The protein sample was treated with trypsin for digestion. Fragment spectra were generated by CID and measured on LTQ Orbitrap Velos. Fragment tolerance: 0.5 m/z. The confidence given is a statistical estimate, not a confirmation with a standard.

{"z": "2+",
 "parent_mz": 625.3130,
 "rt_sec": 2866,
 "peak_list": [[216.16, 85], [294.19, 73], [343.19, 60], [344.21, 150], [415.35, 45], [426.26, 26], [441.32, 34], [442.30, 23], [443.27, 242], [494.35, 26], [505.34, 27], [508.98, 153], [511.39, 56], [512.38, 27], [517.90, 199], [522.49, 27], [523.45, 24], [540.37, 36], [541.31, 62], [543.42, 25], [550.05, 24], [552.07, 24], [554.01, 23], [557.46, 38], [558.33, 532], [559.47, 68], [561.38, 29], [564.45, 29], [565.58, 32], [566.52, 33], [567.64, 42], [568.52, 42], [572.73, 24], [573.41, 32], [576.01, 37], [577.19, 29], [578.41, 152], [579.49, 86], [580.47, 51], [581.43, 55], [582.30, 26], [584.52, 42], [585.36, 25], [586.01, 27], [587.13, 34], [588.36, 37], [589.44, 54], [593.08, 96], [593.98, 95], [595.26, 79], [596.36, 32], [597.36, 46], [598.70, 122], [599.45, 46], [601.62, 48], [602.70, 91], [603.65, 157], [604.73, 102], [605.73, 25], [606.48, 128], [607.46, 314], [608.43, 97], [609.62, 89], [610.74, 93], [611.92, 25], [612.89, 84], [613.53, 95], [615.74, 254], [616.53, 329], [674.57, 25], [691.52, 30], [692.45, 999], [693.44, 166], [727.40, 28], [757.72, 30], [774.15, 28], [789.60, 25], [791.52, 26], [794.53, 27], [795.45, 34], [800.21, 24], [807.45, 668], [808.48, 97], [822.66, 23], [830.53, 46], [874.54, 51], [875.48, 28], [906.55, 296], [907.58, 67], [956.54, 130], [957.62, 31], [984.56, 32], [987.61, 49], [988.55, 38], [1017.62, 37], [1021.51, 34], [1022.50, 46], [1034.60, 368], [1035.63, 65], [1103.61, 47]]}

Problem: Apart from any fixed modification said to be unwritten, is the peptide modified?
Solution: None.

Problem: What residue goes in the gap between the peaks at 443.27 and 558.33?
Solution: The spacing of 115.06 matches aspartate (D), whose residue mass is 115.03.

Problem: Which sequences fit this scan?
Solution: SQQVDPPGFFK
Confidence: almost certain, 99%
Next best: -

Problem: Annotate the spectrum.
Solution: 216.16: b2; 294.19: y2; 344.21: b3; 415.35: a4; 426.26: b4-17; 441.32: y3; 443.27: b4; 508.98: y9-18^2+; 517.90: y9^2+; 540.37: b5-18; 541.31: b5-17; 558.33: b5; 559.47: b5 13C; 578.41: y5-17; 616.53: prec-18^2+; 692.45: y6; 693.44: y6 13C; 791.52: b8-18; 807.45: y7; 808.48: y7 13C; 906.55: y8; 907.58: y8 13C; 956.54: b9; 957.62: b9 13C; 1034.60: y9; 1035.63: y9 13C; 1103.61: b10

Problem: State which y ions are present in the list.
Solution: y2, y3, y6, y7, y8 and y9.

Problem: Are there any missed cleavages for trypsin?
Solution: There are none.

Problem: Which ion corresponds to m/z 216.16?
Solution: Peak m/z 216.16 -> b2: the first 2 residues (SQ), charge 1+.